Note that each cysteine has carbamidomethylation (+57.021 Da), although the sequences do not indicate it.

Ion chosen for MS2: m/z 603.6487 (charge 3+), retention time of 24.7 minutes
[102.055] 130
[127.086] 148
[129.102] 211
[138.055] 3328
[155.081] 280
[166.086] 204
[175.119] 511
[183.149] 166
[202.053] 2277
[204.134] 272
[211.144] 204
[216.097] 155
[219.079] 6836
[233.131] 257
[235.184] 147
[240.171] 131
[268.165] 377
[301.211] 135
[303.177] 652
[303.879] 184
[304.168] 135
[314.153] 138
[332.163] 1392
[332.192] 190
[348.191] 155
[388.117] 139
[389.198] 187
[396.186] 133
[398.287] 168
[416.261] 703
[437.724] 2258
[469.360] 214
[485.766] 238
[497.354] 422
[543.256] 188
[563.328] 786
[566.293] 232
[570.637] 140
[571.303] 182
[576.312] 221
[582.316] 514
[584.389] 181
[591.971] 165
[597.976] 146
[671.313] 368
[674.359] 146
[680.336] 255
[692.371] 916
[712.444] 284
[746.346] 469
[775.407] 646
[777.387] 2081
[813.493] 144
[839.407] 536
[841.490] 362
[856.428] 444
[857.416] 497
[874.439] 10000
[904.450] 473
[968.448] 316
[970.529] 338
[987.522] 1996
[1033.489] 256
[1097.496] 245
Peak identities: 175.119 = y1, 303.177 = y2, 416.261 = y3, 563.328 = y4, 692.371 = y5, 839.407 = y6, 968.448 = y7, 1097.496 = y8, 398.287 = b3, 497.354 = b4, 584.389 = b5, 712.444 = b6, 841.490 = b7, 970.529 = b8, 485.766 = b8(2+), 674.359 = y5-H2O, 775.407 = y6-CH4SO, 904.450 = y7-CH4SO, 1033.489 = y8-CH4SO, 469.360 = a4, 813.493 = a7, 582.316 = p-CH4SO(3+), 597.976 = p-NH3(3+), 102.055 = immonium E
Interpretation: RKLVSQEEM(+15.99)EFIQR, probability 90%
Mods: oxidation on M9
Molecular formula: C77H129N23O25S
Precursor error: -0.4 ppm
Intensity explained: 20%
Backbone bonds with an ion: 11 of 13
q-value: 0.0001
Protein's organism: Homo sapiens
Likely also present: AM(+15.99)LPPNSFQGK/2 at m/z 603.30, with 204.134 = y2, 219.079 = b2, 332.163 = b3, 332.192 = y3, 566.293 = y5, 680.336 = y6, 777.387 = y7, 874.439 = y8, 987.522 = y9

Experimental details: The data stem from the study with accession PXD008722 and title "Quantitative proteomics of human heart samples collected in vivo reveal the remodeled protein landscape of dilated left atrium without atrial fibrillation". Taxon: Homo sapiens. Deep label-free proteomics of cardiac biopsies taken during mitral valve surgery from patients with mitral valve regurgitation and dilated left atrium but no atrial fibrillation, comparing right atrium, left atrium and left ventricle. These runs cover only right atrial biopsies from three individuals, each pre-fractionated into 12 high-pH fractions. The sample: material: right atrium biopsy; clinical group: mitral valve regurgitation; fraction: 9. The digest was prepared with trypsin. The mass spectrometer used was Q Exactive, with HCD as the fragmentation method.